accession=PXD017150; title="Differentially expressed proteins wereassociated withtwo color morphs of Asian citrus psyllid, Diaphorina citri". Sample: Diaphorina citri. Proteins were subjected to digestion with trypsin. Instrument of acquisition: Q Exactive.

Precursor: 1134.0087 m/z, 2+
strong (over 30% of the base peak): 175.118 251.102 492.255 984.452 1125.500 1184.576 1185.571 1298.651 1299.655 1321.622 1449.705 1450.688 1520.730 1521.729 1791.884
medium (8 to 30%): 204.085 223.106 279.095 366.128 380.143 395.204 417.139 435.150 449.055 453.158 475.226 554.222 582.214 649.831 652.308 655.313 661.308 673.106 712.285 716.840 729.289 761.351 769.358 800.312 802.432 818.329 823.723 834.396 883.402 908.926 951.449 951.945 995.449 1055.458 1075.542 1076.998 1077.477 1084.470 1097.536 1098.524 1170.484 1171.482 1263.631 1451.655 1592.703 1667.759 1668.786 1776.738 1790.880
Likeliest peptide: DYSSFFAQHSLTNNYPGYR
How sure: 0.99
Lower-ranked matches: nothing close
Mass error: -2.2 ppm
Explained intensity: 63%
Bond coverage: 16 of 18
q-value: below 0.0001
Protein match: Pollen-specific leucine-rich repeat extensin-like protein 2 (LOC103505110, A0A3Q0IJE5)
Protein positions: 162-180
Species: Diaphorina citri
Precursor neutral mass: 2266.003 Da
Order not fixed by the main ion series: D1-Y2, G17-Y18
Fragment ions: y1 175.118; y3 395.204; y4 492.255; y5 655.313; y6 769.358; y7 883.402; y8 984.452; y9 1097.536; y10 1184.576; y11 1321.622; y11^2 661.308; y12 1449.705; y13 1520.730; y14^2 834.396; y16^2 951.449; b2 279.095; b3 366.128; b4 453.158; b7 818.329; b10 1170.484; y4-NH3 475.226; y11-H2O^2 652.308; y12-NH3^2 716.840; b4-H2O 435.150; b5-H2O 582.214; b6-H2O 729.289; b7-H2O 800.312; a2 251.102; prec-NH3^2 1125.500; y16^2 13C 951.945; b10 13C 1171.482; y10 13C 1185.571; y13 13C 1521.729